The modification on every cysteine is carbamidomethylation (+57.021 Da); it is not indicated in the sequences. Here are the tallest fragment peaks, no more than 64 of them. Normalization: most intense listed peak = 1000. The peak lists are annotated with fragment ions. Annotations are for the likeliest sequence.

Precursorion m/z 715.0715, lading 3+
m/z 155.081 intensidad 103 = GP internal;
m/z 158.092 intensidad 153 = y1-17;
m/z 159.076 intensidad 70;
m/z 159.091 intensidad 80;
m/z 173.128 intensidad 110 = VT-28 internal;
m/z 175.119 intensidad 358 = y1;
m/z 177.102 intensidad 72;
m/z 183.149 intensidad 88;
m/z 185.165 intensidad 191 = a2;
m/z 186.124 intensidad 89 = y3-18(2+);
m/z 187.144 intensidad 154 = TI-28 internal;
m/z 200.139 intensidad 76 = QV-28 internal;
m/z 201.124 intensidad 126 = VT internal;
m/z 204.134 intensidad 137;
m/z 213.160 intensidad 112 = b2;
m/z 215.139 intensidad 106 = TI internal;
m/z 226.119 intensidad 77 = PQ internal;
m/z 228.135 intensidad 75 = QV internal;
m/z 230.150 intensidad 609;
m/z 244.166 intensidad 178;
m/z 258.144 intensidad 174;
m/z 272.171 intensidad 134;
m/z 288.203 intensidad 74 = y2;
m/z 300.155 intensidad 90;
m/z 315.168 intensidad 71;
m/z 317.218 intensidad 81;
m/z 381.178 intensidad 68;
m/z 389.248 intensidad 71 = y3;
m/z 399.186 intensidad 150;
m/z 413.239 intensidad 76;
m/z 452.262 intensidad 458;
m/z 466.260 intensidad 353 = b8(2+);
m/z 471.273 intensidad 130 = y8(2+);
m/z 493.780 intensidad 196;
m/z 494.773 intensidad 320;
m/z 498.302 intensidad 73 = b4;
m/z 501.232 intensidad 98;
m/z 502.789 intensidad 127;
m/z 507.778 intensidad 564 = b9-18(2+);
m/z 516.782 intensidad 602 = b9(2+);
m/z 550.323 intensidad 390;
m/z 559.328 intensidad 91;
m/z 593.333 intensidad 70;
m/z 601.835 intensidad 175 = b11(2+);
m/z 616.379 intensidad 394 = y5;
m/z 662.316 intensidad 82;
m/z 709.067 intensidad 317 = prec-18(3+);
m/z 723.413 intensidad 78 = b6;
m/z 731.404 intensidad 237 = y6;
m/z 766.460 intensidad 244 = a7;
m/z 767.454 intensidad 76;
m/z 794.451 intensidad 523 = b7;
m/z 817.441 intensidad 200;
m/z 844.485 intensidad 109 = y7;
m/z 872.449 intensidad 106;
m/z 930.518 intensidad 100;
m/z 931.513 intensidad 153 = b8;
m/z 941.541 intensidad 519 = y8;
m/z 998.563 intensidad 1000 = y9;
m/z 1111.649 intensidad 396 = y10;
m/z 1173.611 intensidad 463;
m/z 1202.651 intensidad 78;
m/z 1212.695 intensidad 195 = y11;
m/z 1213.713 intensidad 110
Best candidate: IVERPQAHTIGPLDQVTIR (confident)
PTMs: none
Calculated monoisotopic mass: 2142.1909 Da
Intensity explained: 61%
From protein: Coatomer subunit beta (COPbeta, B7FZV8)
Species: Phaeodactylum tricornutum
Residues whose order the peaks leave open: I1-V2, E3-R4, P5-Q6, Q15-V16

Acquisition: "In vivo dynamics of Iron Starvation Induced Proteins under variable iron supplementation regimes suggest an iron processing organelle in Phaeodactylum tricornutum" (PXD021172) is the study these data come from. Sample from Phaeodactylum tricornutum. The proteins were cleaved with trypsin. Spectra from Q Exactive Plus.